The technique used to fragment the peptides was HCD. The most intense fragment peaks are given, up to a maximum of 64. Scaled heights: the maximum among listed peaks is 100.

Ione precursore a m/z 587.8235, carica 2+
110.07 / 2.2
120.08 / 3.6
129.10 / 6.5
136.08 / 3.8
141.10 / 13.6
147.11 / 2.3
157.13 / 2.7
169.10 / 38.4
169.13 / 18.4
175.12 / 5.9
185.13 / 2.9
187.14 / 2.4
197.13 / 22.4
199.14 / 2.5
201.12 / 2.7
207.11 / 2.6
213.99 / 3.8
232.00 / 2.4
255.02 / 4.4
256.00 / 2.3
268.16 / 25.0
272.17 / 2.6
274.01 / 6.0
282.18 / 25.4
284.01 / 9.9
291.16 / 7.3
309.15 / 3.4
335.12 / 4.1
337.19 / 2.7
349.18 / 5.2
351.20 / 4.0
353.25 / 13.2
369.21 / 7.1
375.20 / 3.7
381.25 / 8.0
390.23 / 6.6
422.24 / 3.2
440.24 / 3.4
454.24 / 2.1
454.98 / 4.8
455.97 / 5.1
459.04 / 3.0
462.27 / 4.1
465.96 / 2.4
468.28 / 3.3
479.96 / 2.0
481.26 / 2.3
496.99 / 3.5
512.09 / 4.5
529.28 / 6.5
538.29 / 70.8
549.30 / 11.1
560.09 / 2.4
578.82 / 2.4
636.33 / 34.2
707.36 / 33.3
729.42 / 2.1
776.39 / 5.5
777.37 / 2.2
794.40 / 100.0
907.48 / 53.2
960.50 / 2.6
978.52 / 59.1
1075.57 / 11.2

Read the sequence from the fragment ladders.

The precursor has m/z 587.8235 and charge 2+, which gives a neutral mass of 1173.632 Da.

The y ions, taken from the C-terminus, build up from water plus a proton (19.018):
y1 175.12: +156.10 = R
y3 349.18: +174.06 = possibly S + S
y4 462.27: +113.09 = L/I
y5 549.30: +87.03 = S
y6 636.33: +87.03 = S
y7 707.36: +71.03 = A
y8 794.40: +87.04 = S
y9 907.48: +113.08 = L/I
y10 978.52: +71.04 = A
y11 1075.57: +97.05 = P
The whole peptide (MH+) lies 99.07 above the last y ion, matching V

Stepping through the b ions from the N-terminus, beginning from a proton (1.007):
b2 197.13: +196.12 = possibly P + V
b3 268.16: +71.03 = A
b4 381.25: +113.09 = L/I
b5 468.28: +87.03 = S

What the steps support is VPALSASSL<gap 174.06>R; they leave the rest open. Any L could be I.

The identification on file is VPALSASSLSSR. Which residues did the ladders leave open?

174.06: SS, 174.064 by calculation
Total: 1173.635 Da calculated, 1173.632 Da from the precursor.

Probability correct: 99%
Ions assigned: internal PA-28 = 141.10 | internal AL-28 = 157.13 | internal PA = 169.10 | a2 = 169.13 | y1 = 175.12 | internal AL = 185.13 | b2 = 197.13 | internal LS = 201.12 | b3 = 268.16 | internal PAL = 282.18 | y3 = 349.18 | a4 = 353.25 | internal PALS = 369.21 | b4 = 381.25 | y9^2 = 454.24 | y4 = 462.27 | b5 = 468.28 | y11-18^2 = 529.28 | y11^2 = 538.29 | y5 = 549.30 | p-18^2 = 578.82 | y6 = 636.33 | y7 = 707.36 | y8-18 = 776.39 | y8-17 = 777.37 | y8 = 794.40 | y9 = 907.48 | y10-18 = 960.50 | y10 = 978.52 | y11 = 1075.57